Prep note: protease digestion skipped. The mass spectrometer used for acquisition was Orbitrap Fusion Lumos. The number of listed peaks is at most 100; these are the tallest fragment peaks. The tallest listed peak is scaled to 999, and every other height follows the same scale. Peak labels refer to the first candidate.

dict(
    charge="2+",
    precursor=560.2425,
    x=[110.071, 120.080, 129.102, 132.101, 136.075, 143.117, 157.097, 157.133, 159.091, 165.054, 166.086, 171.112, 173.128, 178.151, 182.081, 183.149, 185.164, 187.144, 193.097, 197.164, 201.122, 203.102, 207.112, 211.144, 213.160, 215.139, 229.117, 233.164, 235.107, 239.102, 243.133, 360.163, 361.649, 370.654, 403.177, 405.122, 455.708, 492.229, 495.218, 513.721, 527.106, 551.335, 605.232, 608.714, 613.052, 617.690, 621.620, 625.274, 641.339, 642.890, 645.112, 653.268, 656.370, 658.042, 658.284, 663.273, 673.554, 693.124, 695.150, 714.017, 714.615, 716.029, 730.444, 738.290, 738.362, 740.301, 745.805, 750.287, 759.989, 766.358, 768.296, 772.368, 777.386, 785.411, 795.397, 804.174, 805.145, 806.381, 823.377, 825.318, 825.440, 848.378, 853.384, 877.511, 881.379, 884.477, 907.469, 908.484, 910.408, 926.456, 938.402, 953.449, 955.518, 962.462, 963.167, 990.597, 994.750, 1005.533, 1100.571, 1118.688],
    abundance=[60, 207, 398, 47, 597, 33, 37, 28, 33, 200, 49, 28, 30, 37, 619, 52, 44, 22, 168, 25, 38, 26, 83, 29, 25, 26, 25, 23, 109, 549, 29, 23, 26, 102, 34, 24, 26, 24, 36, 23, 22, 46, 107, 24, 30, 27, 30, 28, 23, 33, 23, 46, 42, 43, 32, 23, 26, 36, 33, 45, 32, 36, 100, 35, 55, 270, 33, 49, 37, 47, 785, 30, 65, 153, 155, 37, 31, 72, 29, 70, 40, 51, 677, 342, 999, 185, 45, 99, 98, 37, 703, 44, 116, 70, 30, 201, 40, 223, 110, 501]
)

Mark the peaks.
{"y1 +Y": 182.081, "y2 +G": 239.102, "b3 +DMR": 403.177, "b5 +DS": 605.232, "b6 +Y": 768.296, "b7 +L": 881.379, "b8 +G": 938.402, "b6-H2O": 750.287, "a6": 740.301, "a7": 853.384, "a8": 910.408, "immonium Y": 136.075}

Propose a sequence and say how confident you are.
DMRDSYLGY
Estimated confidence: very likely

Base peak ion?
Assignment for m/z 881.379: b7, i.e. the first 7 residues (DMRDSYL), charge 1+.

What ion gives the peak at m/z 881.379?
At m/z 881.379 the ion is b7, which denotes the first 7 residues (DMRDSYL), charge 1+.

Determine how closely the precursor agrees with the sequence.
Against the calculated m/z of 560.2424, the error is +0.2 ppm.